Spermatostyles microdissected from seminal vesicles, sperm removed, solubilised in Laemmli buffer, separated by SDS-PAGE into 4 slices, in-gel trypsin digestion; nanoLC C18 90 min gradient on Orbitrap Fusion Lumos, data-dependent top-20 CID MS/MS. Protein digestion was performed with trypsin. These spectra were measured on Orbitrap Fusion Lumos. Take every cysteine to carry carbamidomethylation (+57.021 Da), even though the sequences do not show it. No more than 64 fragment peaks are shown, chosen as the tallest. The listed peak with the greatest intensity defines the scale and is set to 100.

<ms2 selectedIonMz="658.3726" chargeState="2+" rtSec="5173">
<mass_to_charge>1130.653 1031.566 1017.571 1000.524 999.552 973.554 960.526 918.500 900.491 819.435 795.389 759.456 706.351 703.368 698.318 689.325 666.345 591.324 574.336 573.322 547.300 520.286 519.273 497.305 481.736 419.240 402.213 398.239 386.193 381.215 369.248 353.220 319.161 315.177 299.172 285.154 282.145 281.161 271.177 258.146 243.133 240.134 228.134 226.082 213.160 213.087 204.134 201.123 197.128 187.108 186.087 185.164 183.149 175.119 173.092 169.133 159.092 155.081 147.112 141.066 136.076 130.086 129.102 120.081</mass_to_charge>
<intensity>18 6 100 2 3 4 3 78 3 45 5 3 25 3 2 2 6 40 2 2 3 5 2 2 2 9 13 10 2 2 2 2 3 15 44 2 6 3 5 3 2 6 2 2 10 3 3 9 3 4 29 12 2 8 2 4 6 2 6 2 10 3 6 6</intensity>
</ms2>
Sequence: NAIVVIDATPFR
P(correct): 0.99
Next best: -
Chemical formula: C60H98N16O17; Monoisotopic mass: 1314.7296 Da; Precursor error: +0.8 ppm; Order not shown by the fragments: N1-A2, P10-F11
Labelled peaks:
| m/z | ion |
|---|---|
| 175.119 | y1 +R |
| 419.240 | y3 +PF |
| 520.286 | y4 +T |
| 591.324 | y5 +A |
| 706.351 | y6 +D |
| 819.435 | y7 +I |
| 918.500 | y8 +V |
| 1017.571 | y9 +V |
| 1130.653 | y10 +I |
| 186.087 | b2 +NA |
| 299.172 | b3 +I |
| 398.239 | b4 +V |
| 497.305 | b5 +V |
| 402.213 | y3-NH3 |
| 689.325 | y6-NH3 |
| 900.491 | y8-H2O |
| 999.552 | y9-H2O |
| 281.161 | b3-H2O |
| 282.145 | b3-NH3 |
| 381.215 | b4-NH3 |
| 271.177 | a3 |
| 155.081 | int(AT-H2O) |
| 173.092 | int(AT) |
| 185.164 | int(IV-CO) |
| 213.160 | int(IV) |
| 120.081 | imm. F |